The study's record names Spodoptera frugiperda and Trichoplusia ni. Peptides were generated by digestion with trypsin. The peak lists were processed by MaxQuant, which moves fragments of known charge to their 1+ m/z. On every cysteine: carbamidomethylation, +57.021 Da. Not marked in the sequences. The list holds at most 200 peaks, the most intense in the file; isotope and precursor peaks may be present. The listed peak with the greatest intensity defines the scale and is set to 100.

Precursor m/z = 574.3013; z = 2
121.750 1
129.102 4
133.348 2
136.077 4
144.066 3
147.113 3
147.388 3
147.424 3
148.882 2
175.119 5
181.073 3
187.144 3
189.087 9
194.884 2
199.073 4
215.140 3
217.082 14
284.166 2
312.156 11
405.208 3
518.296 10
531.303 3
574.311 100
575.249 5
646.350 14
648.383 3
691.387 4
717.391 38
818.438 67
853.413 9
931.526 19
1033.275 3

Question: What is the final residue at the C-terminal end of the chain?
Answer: Arginine [R].

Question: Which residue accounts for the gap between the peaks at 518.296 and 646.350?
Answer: The match is glutamine (Q): gap 128.054, residue mass 128.059.

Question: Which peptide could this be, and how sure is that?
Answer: DTLTAQLTER
Match probability: 99%
Could also be: none

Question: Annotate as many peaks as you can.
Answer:
175.12  y1
405.21  y3
518.30  y4
646.35  y5
717.39  y6
818.44  y7
931.53  y8
217.08  b2
199.07  b2-H2O
312.16  b3-H2O
189.09  a2
187.14  int(TL-CO)
215.14  int(TL)

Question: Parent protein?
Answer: Uncharacterized protein LOC113499974 (LOC113499974, A0A7E5W6Y0, Trichoplusia ni), residues 138 to 147; the same sequence is also encoded elsewhere (other genes: 1).